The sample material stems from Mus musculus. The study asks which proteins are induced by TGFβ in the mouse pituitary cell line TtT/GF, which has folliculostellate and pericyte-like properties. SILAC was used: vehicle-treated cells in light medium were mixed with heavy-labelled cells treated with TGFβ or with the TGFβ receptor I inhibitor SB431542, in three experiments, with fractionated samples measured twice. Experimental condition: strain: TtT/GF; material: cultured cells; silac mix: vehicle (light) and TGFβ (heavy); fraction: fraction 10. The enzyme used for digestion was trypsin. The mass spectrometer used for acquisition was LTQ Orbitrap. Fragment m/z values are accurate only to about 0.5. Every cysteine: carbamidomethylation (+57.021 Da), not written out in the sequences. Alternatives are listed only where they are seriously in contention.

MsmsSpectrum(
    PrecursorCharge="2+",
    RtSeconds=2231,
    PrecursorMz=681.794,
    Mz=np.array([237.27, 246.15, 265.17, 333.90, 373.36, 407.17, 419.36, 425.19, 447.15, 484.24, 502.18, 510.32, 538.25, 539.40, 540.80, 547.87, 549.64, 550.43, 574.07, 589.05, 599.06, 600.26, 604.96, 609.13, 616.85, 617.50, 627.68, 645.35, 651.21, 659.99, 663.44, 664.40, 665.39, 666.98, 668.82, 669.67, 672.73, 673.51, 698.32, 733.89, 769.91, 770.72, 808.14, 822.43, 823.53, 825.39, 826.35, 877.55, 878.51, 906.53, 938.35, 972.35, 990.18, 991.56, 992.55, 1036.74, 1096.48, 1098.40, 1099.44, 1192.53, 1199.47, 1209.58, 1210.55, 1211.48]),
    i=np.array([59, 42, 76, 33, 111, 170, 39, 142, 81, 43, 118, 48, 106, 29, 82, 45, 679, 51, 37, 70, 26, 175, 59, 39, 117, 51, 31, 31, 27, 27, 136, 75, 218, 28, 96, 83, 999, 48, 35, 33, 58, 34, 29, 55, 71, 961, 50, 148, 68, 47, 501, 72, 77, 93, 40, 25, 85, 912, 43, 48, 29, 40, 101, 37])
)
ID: YTCICYEGYK[Label:13C(6)] (prob. 99%)
PTMs: a heavy SILAC label on K10
Elemental formula: C54[13C]6H85N13O19S2
Calculated mass: 1361.5727 Da
Matched intensity: 73%
Cleavages seen: 8 of 9
Protein match: Latent-transforming growth factor beta-binding protein 1 (Ltbp1, Q8CG19)
Location: 888-897
Order taken from the database: G8-Y9
Peak assignments: 373.36 (y3) | 502.18 (y4) | 665.39 (y5) | 825.39 (y6) | 938.35 (y7) | 1098.40 (y8) | 549.64 (y8++) | 1199.47 (y9) | 600.26 (y9++) | 265.17 (b2) | 425.19 (b3) | 538.25 (b4) | 698.32 (b5) | 1210.55 (b9) | 484.24 (y4-H2O) | 540.80 (y8-H2O++) | 407.17 (b3-H2O) | 972.35 (b7-H2O) | 1192.53 (b9-H2O) | 237.27 (a2) | 510.32 (a4) | 672.73 (precursor-H2O++) | 539.40 (b4 13C) | 826.35 (y6 13C) | 1099.44 (y8 13C) | 1211.48 (b9 13C)